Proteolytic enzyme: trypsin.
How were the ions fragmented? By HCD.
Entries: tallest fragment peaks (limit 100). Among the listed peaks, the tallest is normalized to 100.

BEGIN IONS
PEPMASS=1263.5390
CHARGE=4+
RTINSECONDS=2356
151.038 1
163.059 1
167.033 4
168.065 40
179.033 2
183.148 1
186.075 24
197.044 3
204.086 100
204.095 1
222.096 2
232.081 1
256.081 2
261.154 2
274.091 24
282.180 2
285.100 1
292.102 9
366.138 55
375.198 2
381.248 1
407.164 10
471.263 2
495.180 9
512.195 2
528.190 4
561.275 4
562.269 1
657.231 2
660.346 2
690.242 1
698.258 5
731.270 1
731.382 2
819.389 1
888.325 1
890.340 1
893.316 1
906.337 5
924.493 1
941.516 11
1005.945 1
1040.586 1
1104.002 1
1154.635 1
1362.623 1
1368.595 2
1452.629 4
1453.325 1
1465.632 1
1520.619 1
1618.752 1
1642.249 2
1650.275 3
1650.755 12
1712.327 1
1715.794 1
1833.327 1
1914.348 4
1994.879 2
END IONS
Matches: unknown